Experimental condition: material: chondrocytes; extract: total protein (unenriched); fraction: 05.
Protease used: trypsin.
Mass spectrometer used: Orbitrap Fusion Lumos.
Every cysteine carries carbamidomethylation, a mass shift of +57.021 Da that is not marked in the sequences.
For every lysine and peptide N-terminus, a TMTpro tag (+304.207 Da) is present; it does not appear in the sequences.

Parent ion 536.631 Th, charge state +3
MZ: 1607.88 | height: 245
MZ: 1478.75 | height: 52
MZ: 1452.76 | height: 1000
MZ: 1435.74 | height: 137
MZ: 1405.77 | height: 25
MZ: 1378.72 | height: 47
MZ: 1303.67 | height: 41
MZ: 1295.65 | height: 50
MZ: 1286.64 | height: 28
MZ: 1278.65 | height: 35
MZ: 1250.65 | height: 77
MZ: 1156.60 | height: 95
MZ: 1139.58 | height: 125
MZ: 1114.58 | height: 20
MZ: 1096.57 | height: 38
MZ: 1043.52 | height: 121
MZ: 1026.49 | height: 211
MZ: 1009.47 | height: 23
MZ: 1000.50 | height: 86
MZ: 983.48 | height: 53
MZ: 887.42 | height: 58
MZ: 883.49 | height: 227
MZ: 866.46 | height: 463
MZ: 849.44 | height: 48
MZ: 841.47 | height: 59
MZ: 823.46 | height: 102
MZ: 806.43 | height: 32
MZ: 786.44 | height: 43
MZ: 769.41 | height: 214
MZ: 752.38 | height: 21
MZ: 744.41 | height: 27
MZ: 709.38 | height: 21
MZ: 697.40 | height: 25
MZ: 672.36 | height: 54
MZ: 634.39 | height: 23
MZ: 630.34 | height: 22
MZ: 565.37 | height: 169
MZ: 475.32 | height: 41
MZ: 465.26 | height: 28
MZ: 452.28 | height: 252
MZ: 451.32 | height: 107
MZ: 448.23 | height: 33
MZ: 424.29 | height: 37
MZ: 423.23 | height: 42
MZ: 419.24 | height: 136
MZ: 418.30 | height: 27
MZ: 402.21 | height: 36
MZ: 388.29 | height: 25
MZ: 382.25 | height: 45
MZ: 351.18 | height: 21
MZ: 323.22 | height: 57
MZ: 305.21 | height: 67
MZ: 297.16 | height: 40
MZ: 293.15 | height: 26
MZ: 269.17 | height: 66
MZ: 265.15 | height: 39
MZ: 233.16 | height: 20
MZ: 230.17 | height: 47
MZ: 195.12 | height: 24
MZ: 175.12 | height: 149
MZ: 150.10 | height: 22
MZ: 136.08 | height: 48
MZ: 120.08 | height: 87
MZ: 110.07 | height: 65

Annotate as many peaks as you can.
175.12	y1 +R
419.24	y3 +PF
786.44	y6 +PNR
883.49	y7 +P
1043.52	y8 +C
1156.60	y9 +I
452.28	b1 +F
565.37	b2 +I
402.21	y3-NH3
672.36	y5-NH3
769.41	y6-NH3
866.46	y7-NH3
1026.49	y8-NH3
1139.58	y9-NH3
424.29	a1
697.40	a3
1607.88	p
465.26	internal PPNR
709.38	internal PPNRPF
120.08	imm(F)
305.21	whole tag

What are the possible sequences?
FICPPNRPFR
Conf.: secure

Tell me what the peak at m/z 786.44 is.
m/z 786.44 is labelled y6, which refers to the last 6 residues (PNRPFR), charge 1+.

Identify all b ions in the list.
b1 and b2.